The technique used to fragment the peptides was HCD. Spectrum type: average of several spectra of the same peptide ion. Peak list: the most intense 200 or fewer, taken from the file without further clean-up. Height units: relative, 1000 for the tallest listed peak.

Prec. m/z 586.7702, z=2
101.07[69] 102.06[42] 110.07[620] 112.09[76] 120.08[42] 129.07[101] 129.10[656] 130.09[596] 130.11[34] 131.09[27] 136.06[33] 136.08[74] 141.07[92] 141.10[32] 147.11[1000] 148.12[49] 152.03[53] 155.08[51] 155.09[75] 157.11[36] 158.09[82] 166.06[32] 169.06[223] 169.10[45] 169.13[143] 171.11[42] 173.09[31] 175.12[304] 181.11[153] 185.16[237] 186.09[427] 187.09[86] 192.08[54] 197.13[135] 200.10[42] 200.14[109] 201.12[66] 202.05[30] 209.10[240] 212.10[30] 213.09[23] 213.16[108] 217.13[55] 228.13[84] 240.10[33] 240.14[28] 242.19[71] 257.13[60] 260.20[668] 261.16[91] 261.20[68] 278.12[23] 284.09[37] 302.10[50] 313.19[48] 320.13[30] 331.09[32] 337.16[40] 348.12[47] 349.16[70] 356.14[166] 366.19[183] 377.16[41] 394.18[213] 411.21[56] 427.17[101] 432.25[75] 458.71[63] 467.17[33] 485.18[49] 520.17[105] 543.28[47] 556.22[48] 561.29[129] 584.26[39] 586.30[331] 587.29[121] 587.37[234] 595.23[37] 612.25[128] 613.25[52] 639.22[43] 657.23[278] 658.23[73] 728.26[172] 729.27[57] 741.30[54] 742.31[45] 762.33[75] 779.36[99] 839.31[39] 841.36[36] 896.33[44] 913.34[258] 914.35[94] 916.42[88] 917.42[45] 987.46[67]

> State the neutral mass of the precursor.
The expression (m/z − 1.00728) × 2 evaluates to 1171.526 Da.

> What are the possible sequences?
1) GQAHW(+31.99)EGDIK	0.99

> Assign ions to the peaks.
147.11	y1
260.20	y2
432.25	y4
561.29	y5
779.36	y6
916.42	y7
458.71	y7 2+
987.46	y8
186.09	b2
257.13	b3
394.18	b4
612.25	b5
741.30	b6
913.34	b8
129.10	y1-H2O
130.09	y1-NH3
242.19	y2-H2O
543.28	y5-H2O
762.33	y6-NH3
169.06	b2-NH3
240.10	b3-NH3
377.16	b4-NH3
595.23	b5-NH3
896.33	b8-NH3
158.09	a2
366.19	a4
584.26	a5
181.11	internal-AH-CO
200.10	internal-QA
209.10	internal-AH
284.09	internal-EGD-H2O
302.10	internal-EGD
337.16	internal-QAH
348.12	internal-W(+31.99)E
356.14	internal-HW(+31.99)
427.17	internal-AHW(+31.99)
467.17	internal-HW(+31.99)E-H2O
485.18	internal-HW(+31.99)E
520.17	internal-W(+31.99)EGD
556.22	internal-AHW(+31.99)E
101.07	imm(Q)
102.06	imm(E)
110.07	imm(H)
130.11	y1-H2O isotope
131.09	y1-NH3 isotope
148.12	y1 isotope
187.09	b2 isotope
261.20	y2 isotope
613.25	b5 isotope
742.31	b6 isotope
914.35	b8 isotope
917.42	y7 isotope

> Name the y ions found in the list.
y1, y2, y4, y5, y6, y7 and y8.